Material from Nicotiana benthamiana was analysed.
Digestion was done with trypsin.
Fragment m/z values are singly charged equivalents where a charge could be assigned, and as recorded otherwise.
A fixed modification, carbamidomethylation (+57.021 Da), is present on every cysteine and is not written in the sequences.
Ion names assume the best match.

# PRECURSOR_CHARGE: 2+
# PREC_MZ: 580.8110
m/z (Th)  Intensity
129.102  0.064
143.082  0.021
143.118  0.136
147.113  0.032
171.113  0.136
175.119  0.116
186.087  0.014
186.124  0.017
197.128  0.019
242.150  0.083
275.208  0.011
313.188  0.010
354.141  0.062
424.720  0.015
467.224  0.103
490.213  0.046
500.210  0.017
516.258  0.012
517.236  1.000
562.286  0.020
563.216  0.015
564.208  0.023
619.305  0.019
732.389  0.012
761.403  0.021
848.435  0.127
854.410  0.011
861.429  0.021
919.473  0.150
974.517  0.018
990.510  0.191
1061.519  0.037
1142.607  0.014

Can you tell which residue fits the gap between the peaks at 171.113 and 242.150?
Observed difference: 71.037. Matching residue: alanine (A). Residue mass: 71.037.

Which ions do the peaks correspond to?
147.113  y1 +K
275.208  y2 +K
761.403  y6
848.435  y7 +S
424.720  y7^2
919.473  y8 +A
990.510  y9 +A
171.113  b2 +GL
242.150  b3 +A
313.188  b4 +A
129.102  y1-H2O
143.118  a2

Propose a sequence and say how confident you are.
GLAASEEDLKK
Est. probability: 0.99
Alternatives: none in contention

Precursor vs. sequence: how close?
From the calculated m/z, 580.8115, an error of -0.9 ppm follows.

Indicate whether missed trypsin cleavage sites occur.
n = 1; after K10.